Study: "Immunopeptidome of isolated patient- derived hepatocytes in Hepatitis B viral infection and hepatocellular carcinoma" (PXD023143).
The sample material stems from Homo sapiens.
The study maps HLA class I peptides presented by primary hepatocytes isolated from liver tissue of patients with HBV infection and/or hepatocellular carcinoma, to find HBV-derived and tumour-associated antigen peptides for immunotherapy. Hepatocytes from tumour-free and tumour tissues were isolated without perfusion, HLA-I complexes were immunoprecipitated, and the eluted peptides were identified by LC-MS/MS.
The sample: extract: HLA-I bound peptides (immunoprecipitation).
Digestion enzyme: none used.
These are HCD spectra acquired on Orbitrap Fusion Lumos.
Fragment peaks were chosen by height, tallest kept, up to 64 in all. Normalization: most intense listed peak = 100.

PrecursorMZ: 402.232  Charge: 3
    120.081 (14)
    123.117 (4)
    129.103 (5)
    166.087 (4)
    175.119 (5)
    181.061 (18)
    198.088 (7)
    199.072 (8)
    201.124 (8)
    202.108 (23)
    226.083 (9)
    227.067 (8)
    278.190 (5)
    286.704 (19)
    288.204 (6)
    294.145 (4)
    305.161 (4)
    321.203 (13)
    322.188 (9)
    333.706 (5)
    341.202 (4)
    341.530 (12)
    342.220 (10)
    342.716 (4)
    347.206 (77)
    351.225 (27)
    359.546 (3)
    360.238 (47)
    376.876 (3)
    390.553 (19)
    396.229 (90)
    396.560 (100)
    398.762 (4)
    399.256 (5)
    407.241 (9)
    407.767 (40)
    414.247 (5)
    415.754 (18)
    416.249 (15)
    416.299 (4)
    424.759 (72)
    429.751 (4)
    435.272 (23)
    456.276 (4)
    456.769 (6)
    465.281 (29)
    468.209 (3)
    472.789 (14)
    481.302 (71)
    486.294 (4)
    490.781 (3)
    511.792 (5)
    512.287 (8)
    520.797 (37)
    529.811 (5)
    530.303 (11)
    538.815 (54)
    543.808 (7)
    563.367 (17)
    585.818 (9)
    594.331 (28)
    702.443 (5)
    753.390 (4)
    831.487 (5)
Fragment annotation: 166.09: y1, 322.19: y2, 435.27: y3, 563.37: y4, 360.24: y5++, 424.76: y6++, 481.30: y7++, 321.20: y7+++, 538.82: y8++, 359.55: y8+++, 305.16: y2-NH3, 702.44: y5-NH3, 831.49: y6-NH3, 415.75: y6-H2O++, 416.25: y6-NH3++, 472.79: y7-NH3++, 529.81: y8-H2O++, 530.30: y8-NH3++, 226.08: b2-H2O, 227.07: b2-NH3, 468.21: b4-H2O, 753.39: b6-NH3, 511.79: b8-NH3++, 396.23: precursor-H2O+++, 396.56: precursor-NH3+++, 414.25: ERK internal, 120.08: F immonium
Best candidate: QDLERKLRF
Certainty: 99%
Explained intensity: 57%
Cleavages seen: 8 of 8
Organism: Homo sapiens
Precursor neutral mass: 1203.674 Da